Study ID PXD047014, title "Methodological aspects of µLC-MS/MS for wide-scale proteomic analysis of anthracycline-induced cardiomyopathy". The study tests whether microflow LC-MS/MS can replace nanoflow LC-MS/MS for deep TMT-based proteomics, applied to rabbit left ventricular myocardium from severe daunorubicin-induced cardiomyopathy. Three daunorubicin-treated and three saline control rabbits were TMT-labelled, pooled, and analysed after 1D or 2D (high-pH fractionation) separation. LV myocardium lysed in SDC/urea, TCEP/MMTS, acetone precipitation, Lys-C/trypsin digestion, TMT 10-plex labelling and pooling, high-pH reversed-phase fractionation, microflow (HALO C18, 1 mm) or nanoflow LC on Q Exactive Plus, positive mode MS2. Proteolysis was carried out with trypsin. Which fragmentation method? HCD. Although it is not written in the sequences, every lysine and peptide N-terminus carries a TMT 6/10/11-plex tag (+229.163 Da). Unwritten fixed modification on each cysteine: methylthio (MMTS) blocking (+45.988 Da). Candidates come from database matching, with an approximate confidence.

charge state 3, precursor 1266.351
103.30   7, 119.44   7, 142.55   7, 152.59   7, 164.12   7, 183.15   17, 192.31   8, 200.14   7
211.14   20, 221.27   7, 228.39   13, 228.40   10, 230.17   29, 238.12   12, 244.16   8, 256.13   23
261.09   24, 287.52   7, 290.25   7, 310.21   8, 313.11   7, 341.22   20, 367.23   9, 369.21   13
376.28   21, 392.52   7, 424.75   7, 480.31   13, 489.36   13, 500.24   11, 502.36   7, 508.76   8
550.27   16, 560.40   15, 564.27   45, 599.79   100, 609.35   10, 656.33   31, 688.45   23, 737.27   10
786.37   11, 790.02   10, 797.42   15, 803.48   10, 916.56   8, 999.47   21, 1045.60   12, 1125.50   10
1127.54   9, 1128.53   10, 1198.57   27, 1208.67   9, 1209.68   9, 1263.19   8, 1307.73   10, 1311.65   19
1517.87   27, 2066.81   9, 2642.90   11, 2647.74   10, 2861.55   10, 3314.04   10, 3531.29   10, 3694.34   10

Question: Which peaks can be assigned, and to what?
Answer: y1 +K at 376.28, y2 +L at 489.36, y3 +A at 560.40, y4 +Q at 688.45, y5 +D at 803.48, y6 +L at 916.56, y7 +E at 1045.60, y8 +Y at 1208.67, y9 +V at 1307.73, y11 +PI at 1517.87, b1 +H at 367.23, b2 +L at 480.31, b3 +E at 609.35, b5 +GM at 797.42, b7 +SD at 999.47, b7++ at 500.24, b8 +Q at 1127.54, b8++ at 564.27, b9 +A at 1198.57, b9++ at 599.79, b10 +I at 1311.65, b10++ at 656.33, b12++ +ME at 786.37, int(LP-CO) at 183.15, int(LP) at 211.14, int(PTG-H2O) at 238.12, int(PTG) at 256.13, int(ME) at 261.09, int(PIV) at 310.21, int(LNL) at 341.22, int(LPTG) at 369.21, intact tag at 230.17, y8 M+1 at 1209.68

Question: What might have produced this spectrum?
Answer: HLEGMSDQAIMELNLPTGIPIVYELDQALK
Confidence: very strong
Other possibilities: n/a